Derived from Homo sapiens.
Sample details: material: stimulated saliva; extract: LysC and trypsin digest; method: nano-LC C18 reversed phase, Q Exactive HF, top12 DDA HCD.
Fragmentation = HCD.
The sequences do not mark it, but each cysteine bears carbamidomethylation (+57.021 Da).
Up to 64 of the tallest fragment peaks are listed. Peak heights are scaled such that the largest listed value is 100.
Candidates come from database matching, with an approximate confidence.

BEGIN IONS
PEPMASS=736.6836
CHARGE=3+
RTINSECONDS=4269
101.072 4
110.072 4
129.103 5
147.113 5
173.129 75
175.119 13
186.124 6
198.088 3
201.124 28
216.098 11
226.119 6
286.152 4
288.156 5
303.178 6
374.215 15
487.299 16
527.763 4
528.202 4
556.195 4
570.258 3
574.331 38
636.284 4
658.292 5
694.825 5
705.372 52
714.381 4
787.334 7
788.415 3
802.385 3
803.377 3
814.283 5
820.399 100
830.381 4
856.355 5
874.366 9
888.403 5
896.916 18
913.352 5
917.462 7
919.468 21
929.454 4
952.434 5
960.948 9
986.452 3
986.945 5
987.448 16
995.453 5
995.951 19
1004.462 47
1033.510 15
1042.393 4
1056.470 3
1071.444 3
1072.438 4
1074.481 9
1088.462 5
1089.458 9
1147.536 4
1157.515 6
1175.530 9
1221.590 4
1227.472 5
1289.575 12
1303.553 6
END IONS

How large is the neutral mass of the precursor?
Computed: 2207.029 Da. Method: (m/z − 1.00728) × 3.

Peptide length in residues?
20 residues in total.

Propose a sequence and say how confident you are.
SLSQGNRDESTNVDMSLAQR
Match confidence: high, 99%
Next best: none

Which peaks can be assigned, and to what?
- 101.072: immonium Q
- 173.129: a2
- 175.119: y1
- 198.088: int. SQ-H2O
- 201.124: b2
- 216.098: int. SQ
- 286.152: y2-NH3
- 288.156: b3
- 303.178: y2
- 374.215: y3
- 487.299: y4
- 570.258: b6-NH3
- 574.331: y5
- 636.284: b12-H2O++
- 694.825: b13++
- 705.372: y6
- 802.385: y7-H2O
- 803.377: y7-NH3
- 820.399: y7
- 888.403: y16-NH3++
- 896.916: y16++
- 919.468: y8
- 952.434: y17-NH3++
- 960.948: y17++
- 987.448: b9
- 995.453: y18-H2O++
- 995.951: y18-NH3++
- 1004.462: y18++
- 1033.510: y9
- 1056.470: b10-H2O
- 1074.481: b10
- 1147.536: a11
- 1157.515: b11-H2O
- 1175.530: b11
- 1221.590: y11
- 1289.575: b12

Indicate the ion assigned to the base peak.
m/z 820.399 is identified as y7, representing the last 7 residues (DMSLAQR), charge 1+.